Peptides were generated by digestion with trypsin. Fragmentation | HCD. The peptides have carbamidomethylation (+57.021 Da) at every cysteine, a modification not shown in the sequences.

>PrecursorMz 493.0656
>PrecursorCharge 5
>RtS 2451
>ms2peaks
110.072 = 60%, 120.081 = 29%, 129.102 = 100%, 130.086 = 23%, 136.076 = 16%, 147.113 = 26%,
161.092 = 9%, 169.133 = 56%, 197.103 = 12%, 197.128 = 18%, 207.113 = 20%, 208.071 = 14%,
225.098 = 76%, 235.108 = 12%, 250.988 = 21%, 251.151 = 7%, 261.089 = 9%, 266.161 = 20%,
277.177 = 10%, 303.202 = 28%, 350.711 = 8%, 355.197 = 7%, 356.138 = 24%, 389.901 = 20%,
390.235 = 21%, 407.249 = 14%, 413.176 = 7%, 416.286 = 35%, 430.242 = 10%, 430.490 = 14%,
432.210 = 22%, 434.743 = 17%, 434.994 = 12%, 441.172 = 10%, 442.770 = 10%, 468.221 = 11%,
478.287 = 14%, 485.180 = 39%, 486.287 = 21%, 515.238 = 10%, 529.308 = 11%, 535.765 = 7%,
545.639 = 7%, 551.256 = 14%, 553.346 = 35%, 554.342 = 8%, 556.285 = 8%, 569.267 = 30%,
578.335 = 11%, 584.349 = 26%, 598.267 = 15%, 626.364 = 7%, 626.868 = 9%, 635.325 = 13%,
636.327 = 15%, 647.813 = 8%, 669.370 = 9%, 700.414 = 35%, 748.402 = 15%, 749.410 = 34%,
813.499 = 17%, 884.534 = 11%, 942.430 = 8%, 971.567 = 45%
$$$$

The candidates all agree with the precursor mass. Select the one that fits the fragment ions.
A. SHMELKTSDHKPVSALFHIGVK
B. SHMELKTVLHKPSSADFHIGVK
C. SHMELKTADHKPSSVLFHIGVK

Option A: SHMELKTSDHKPVSALFHIGVK.

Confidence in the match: confident, 99%
Ion assignments: 129.102 -> y1-H2O; 225.098 -> b2; 110.072 -> immonium H; 169.133 -> int. PV-CO; 971.567 -> y9; 485.180 -> b4; 416.286 -> y4; 553.346 -> y5; 700.414 -> y6; 120.081 -> immonium F; 303.202 -> y3; 584.349 -> y11 2+; 147.113 -> y1; 356.138 -> b3; 130.086 -> y1-NH3; 432.210 -> b11 3+; 486.287 -> y9 2+; 390.235 -> y11 3+ M+1; 389.901 -> y11 3+; 266.161 -> int. HK; 197.128 -> int. PV; 813.499 -> y7; 598.267 -> b5; 478.287 -> y13 3+; 407.249 -> y7 2+; 197.103 -> a2; 468.221 -> int. SDHK; 884.534 -> y8; 515.238 -> b9 2+; 441.172 -> int. TSDH; 277.177 -> y5 2+; 442.770 -> y8 2+; 261.089 -> int. ME; 350.711 -> y6 2+; 647.813 -> b11 2+; 545.639 -> y15 3+; 355.197 -> int. PVSA; 251.151 -> int. HI